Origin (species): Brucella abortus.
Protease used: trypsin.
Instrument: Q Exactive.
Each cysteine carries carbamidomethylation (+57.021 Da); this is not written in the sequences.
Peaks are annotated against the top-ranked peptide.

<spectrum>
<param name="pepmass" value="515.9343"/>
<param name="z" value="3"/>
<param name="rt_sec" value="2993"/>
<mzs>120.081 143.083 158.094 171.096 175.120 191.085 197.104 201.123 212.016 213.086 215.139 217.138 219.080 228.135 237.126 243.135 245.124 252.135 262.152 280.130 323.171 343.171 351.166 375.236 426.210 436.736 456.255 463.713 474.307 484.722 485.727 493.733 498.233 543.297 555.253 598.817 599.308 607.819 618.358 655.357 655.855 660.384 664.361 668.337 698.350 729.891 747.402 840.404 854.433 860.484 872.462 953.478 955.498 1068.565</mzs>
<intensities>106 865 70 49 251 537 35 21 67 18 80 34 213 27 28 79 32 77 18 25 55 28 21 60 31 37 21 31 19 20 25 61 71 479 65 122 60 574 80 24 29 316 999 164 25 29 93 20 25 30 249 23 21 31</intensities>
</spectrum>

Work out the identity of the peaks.
158.094 is y1-17 | 175.120 is y1 | 191.085 is a2 | 201.123 is internal LS | 213.086 is internal PD | 215.139 is internal IE-28 | 219.080 is b2 | 243.135 is internal IE | 245.124 is y2-17 | 262.152 is y2 | 343.171 is internal EGR | 375.236 is y3 | 426.210 is internal GRPD | 436.736 is y7^2 | 456.255 is internal IEGR | 474.307 is y4 | 498.233 is internal PDWV | 543.297 is y9^2 | 598.817 is y10-18^2 | 599.308 is y10-17^2 | 607.819 is y10^2 | 655.357 is y11-18^2 | 655.855 is y11-18^2 iso1 | 660.384 is y5 | 664.361 is y11^2 | 698.350 is internal PDWVLS | 872.462 is y7 | 1068.565 is y9-17

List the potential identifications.
SMIEGRPDWVLSR, confident, 99%